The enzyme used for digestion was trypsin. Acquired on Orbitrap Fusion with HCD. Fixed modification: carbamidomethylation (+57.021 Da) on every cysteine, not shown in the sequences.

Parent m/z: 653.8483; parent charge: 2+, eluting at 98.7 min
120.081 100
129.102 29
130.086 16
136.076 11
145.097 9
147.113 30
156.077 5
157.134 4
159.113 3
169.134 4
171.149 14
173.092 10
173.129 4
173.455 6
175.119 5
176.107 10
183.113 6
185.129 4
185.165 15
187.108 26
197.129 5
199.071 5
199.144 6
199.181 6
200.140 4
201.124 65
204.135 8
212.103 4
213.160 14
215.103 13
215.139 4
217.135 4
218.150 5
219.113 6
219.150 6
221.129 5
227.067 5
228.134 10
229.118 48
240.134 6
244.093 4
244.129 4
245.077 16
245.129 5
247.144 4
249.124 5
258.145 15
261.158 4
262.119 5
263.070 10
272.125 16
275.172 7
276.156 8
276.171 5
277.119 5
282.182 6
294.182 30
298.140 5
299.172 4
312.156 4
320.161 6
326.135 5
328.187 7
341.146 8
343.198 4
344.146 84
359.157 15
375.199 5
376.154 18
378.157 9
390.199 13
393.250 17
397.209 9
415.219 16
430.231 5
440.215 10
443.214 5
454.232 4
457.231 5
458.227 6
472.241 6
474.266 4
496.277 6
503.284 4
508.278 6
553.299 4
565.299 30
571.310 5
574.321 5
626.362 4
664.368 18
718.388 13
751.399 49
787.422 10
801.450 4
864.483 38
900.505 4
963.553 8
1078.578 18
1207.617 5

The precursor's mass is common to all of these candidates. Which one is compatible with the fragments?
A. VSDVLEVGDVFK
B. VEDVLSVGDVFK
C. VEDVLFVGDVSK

Candidate B. Matched b and y fragment ions: 10 for A, 14 for B and 9 for C.

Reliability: 0.99
Fragment ions:
120.081  immonium F
129.102  y1-H2O
130.086  y1-NH3
147.113  y1
159.113  int(SV-CO)
185.165  int(VL-CO)
187.108  int(SV)
201.124  a2
213.160  int(VL)
215.103  int(DV)
219.150  int(VF-CO)
227.067  int(ED-H2O)
229.118  b2
244.129  int(SVG)
245.077  int(ED)
247.144  int(VF)
272.125  int(VGD)
276.171  y2-H2O
294.182  y2
326.135  b3-H2O
328.187  int(DVL)
344.146  b3
359.157  int(SVGD)
393.250  y3
415.219  a4
443.214  b4
457.231  int(EDVL)
508.278  y4
565.299  y5
664.368  y6
751.399  y7
864.483  y8
963.553  y9
1078.578  y10
1207.617  y11